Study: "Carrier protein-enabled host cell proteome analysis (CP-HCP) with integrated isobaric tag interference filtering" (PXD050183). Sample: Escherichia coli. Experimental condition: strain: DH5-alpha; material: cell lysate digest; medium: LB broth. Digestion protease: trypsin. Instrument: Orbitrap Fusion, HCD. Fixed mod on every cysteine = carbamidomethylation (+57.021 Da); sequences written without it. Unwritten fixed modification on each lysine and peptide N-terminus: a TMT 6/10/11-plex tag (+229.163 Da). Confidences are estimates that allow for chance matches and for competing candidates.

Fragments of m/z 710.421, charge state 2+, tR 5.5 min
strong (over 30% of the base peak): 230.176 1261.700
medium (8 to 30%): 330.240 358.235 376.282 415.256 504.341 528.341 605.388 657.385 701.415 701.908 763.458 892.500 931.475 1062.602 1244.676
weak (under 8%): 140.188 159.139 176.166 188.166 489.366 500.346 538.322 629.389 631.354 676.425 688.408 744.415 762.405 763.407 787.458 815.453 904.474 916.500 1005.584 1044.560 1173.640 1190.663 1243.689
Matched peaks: 376.282 (y_1 +K), 504.341 (y_2 +Q), 605.388 (y_3 +T), 676.425 (y_4 +A), 763.458 (y_5 +S), 892.500 (y_6 +E), 1005.584 (y_7 +I), 1062.602 (y_8 +G), 358.235 (b_1 +Q), 415.256 (b_2 +G), 528.341 (b_3 +I), 657.385 (b_4 +E), 744.415 (b_5 +S), 815.453 (b_6 +A), 916.500 (b_7 +T), 1044.560 (b_8 +Q), 330.240 (a_1), 500.346 (a_3), 629.389 (a_4), 787.458 (a_6), 701.415 (parent-H2O++), 701.908 (parent-NH3++)
Hits:
* QGIESATQK (prob. 0.99)
Modified residues: only the fixed ones | Molecular formula: C55[13C]8H108N14[15N]2O20 | Theoretical neutral mass: 1418.8135 Da | Intensity explained: 49% | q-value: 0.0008 | Organism: Escherichia coli